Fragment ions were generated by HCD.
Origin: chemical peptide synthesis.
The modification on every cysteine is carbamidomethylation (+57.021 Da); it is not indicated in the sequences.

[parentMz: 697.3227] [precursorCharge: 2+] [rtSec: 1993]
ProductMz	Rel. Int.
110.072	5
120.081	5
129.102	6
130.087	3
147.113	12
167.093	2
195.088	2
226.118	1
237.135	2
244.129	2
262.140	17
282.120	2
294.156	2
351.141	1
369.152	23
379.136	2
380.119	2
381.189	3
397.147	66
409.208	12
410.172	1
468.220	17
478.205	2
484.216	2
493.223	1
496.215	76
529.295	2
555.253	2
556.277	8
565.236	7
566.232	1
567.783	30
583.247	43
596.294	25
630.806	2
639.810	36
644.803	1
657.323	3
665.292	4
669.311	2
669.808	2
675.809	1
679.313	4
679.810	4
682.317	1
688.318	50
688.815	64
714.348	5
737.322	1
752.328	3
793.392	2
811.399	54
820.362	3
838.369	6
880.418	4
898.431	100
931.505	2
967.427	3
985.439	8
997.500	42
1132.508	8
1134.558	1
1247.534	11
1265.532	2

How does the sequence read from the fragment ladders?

Neutral precursor mass: 1392.631 Da, from m/z 697.3227 at charge 2+.

y-ion series, C-terminus onward, starting at 19.018 (water plus a proton):
y1 147.113: +128.095 = K
y2 262.140: +115.027 = D
y3 409.208: +147.068 = F
y4 556.277: +147.069 = F
y5 657.323: +101.046 = T
y6 714.348: +57.025 = G
y7 811.399: +97.051 = P
y8 898.431: +87.032 = S
y9 997.500: +99.069 = V
y10 1134.558: +137.058 = H
From the last y ion to the whole peptide (MH+): 259.08 = a gap, perhaps C(+57.02) + V, or M + Q

b series, N-terminal residue first, counted from a proton (1.007):
b(n) 397.147: +396.140 = a gap of unknown composition
b(n) 496.215: +99.068 = V
b(n) 583.247: +87.032 = S
b(n) 737.322: +154.075 = a gap, perhaps G + P
b(n) 838.369: +101.047 = T
b(n) 985.439: +147.070 = F
b(n) 1132.508: +147.069 = F
b(n) 1247.534: +115.026 = D
Last b ion to whole peptide (MH+, less water): 128.09 = K

Together the steps give [259.08 Da]HVSPGTFFDK, with each open stretch written as its mass.

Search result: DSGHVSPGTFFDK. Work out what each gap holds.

The gap of 259.08 is DSG, calculated 259.080.
Whole peptide: calculated 1392.631 Da, measured 1392.631.

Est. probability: 99%
Peak labels: 147.113 -> y1, 262.140 -> y2, 409.208 -> y3, 556.277 -> y4, 657.323 -> y5, 714.348 -> y6, 811.399 -> y7, 898.431 -> y8, 997.500 -> y9, 1134.558 -> y10, 567.783 -> y10^2, 596.294 -> y11^2, 639.810 -> y12^2, 397.147 -> b4, 496.215 -> b5, 583.247 -> b6, 737.322 -> b8, 838.369 -> b9, 985.439 -> b10, 493.223 -> b10^2, 1132.508 -> b11, 1247.534 -> b12, 129.102 -> y1-H2O, 130.087 -> y1-NH3, 244.129 -> y2-H2O, 793.392 -> y7-H2O, 880.418 -> y8-H2O, 630.806 -> y12-H2O^2, 379.136 -> b4-H2O, 478.205 -> b5-H2O, 565.236 -> b6-H2O, 820.362 -> b9-H2O, 967.427 -> b10-H2O, 484.216 -> b10-H2O^2, 369.152 -> a4, 468.220 -> a5, 555.253 -> a6, 688.318 -> precursor-H2O^2, 688.815 -> precursor-NH3^2, 167.093 -> int(GH-CO), 195.088 -> int(GH), 237.135 -> int(HV), 282.120 -> int(SGH), 294.156 -> int(GHV), 381.189 -> int(SGHV), 410.172 -> int(FFD), 665.292 -> int(PGTFFD), 110.072 -> imm H, 120.081 -> imm F